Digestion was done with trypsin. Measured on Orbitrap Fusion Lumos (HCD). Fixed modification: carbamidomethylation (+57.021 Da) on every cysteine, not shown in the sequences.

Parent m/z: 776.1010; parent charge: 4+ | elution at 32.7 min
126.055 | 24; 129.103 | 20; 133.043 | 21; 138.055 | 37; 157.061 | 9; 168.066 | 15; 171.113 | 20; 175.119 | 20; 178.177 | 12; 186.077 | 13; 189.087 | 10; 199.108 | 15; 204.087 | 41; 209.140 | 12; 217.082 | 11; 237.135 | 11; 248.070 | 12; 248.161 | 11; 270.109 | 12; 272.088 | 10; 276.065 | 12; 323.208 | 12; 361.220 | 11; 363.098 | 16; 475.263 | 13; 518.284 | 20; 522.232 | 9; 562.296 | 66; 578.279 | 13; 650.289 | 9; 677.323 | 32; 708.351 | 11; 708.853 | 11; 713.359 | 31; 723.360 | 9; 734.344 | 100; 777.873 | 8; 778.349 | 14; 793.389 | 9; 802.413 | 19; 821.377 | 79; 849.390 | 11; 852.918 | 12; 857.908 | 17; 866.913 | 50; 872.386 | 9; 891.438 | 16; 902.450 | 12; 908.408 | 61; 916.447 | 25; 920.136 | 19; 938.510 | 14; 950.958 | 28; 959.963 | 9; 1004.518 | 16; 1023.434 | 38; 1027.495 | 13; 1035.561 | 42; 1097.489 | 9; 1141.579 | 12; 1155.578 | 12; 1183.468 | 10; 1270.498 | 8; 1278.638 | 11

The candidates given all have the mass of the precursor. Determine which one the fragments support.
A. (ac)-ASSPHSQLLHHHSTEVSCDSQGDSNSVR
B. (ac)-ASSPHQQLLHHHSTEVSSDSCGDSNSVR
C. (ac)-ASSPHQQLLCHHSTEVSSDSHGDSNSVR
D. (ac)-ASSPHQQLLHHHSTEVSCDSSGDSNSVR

Which one? D, (ac)-ASSPHQQLLHHHSTEVSCDSSGDSNSVR.

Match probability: 0.99
What each peak is:
y1+	175.119
y3+	361.220
y4+	475.263
y5+	562.296
y6+	677.323
y7+	734.344
y8+	821.377
y9+	908.408
y10+	1023.434
y11+	1183.468
y12+	1270.498
b5+	522.232
b6+	650.289
b7+	778.349
b8+	891.438
b9+	1004.518
b10+	1141.579
b11+	1278.638
b12++	708.351
b15++	866.913
b15+++	578.279
b16++	916.447
b17++	959.963
b19++	1097.489
b3-H2O+	270.109
b14-H2O++	793.389
b15-H2O++	857.908
b17-H2O++	950.958
internal-ST	189.087
internal-SC	248.070
internal-CD	276.065
internal-SCD	363.098
C(cam) immonium	133.043
b12++ M+1	708.853